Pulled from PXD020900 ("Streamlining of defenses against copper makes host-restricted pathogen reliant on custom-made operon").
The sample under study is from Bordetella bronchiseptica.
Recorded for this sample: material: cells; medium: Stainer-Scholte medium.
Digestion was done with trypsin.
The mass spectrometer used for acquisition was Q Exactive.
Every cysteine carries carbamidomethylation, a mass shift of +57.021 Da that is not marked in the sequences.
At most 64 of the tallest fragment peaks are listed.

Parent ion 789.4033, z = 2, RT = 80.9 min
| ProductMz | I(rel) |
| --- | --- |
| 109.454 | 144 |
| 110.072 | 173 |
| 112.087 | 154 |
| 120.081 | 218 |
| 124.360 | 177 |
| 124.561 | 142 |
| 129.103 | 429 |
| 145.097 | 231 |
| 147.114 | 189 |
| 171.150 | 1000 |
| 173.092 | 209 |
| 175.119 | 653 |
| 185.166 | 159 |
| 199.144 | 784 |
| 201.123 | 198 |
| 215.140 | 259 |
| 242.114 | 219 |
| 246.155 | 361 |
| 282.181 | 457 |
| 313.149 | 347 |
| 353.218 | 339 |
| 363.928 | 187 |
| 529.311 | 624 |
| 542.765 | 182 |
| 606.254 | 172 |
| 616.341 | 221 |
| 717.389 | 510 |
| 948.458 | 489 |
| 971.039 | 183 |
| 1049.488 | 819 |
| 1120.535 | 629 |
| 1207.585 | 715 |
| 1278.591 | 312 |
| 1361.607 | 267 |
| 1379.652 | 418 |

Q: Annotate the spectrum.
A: 171.15 = a2 | 1049.49 = b11 | 199.14 = b2 | 1207.59 = y12 | 175.12 = y1 | 1120.54 = y11 | 529.31 = y5 | 717.39 = y7 | 948.46 = y9 | 282.18 = b3-H2O | 1379.65 = y14 | 246.16 = y2 | 353.22 = b4-H2O | 1278.59 = y13 | 145.10 = internal TA-CO | 616.34 = y6 | 173.09 = internal TA | 201.12 = internal VT | 112.09 = R-NH3 immonium

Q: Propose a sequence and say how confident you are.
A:
#1 VVTASATCATSPSVAR, firm, 99%

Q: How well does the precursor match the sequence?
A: m/z (calc) = 789.4012; error = +2.6 ppm.